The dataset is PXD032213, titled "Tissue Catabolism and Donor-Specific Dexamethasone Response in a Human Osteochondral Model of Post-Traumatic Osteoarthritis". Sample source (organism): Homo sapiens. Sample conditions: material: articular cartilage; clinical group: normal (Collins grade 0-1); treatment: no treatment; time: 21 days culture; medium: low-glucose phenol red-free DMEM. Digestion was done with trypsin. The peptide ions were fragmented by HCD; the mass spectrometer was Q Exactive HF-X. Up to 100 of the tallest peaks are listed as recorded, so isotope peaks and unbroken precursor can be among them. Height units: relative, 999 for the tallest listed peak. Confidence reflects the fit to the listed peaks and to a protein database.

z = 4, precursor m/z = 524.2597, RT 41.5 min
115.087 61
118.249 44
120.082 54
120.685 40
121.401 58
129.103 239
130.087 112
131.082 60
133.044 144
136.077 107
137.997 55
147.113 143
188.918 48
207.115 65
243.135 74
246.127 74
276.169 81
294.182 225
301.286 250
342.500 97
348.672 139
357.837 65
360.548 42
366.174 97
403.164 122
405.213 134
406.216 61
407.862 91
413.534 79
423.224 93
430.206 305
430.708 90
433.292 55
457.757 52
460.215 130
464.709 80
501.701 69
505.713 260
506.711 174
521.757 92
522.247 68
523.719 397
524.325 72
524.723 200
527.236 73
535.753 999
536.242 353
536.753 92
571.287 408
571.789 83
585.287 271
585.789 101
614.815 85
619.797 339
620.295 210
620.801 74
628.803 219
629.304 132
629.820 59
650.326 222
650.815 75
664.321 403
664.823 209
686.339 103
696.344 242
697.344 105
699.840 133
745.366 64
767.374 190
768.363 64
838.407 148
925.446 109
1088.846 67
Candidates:
1. STRDRDQPNVSAAC(cam)LEFK (prob. 99%)
Modifications: carbamidomethylation on C14
Elemental formula: C86H140N28O31S
Calculated monoisotopic mass: 2092.9960 Da
Precursor error: +6.5 ppm
Intensity explained: 58%
Backbone bonds with an ion: 11 of 17
Source protein: Cartilage intermediate layer protein 1 (CILP, O75339)
Location: 992-1009
Neutral mass: 2093.010 Da
Residues the ladder does not order: S1-D4, R5-D6, P8-N9, C14-L15
Annotated peaks: 147.113 y1, 294.182 y2, 423.224 y3, 696.344 y5, 348.672 y5^2, 767.374 y6, 838.407 y7, 925.446 y8, 460.215 b4, 366.174 b6^2, 430.206 b7^2, 535.753 b9^2, 585.287 b10^2, 628.803 b11^2, 664.321 b12^2, 699.840 b13^2, 129.103 y1-18, 130.087 y1-17, 276.169 y2-18, 405.213 y3-18, 527.236 b9-17^2, 619.797 b11-18^2, 243.135 internal LE, 403.164 internal C(cam)LE, 120.082 Imm-F, 133.044 Imm-C(cam), 406.216 y3-18 13C, 430.708 b7^2 13C, 585.789 b10^2 13C, 620.295 b11-18^2 13C, 620.801 b11-18^2 13C2, 629.304 b11^2 13C, 664.823 b12^2 13C, 697.344 y5 13C